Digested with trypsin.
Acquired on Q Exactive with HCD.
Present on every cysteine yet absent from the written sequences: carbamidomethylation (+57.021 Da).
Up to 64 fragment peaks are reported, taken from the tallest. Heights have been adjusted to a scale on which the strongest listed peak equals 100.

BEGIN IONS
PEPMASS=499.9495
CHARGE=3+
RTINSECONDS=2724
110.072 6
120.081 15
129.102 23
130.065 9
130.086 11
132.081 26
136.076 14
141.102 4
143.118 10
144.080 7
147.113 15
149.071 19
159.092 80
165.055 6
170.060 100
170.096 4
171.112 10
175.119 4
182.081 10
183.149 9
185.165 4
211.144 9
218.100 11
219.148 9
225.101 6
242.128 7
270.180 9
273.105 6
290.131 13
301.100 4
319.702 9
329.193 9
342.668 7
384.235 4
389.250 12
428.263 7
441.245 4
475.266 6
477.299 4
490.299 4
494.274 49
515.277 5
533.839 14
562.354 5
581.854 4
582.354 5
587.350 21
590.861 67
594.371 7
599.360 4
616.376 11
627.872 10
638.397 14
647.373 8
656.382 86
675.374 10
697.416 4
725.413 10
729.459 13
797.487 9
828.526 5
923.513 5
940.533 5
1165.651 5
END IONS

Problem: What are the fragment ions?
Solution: 656.382 = y10++, 159.092 = W immonium, 590.861 = y9++, 494.274 = precursor-NH3+++, 129.102 = y1-H2O, 587.350 = y4, 147.113 = y1, 533.839 = y8++, 290.131 = a2, 389.250 = y2, 130.086 = y1-NH3, 183.149 = internal PL-CO, 211.144 = internal PL, 797.487 = y6, 647.373 = y10-H2O++, 342.668 = b5-NH3++, 515.277 = internal MNIR, 582.354 = y9-H2O++ isotope, 477.299 = y7++, 441.245 = internal PTK[GG], 581.854 = y9-H2O++, 384.235 = internal NIR, 490.299 = y3

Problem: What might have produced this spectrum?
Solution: WMNIRPLPTK[GG]K, 99%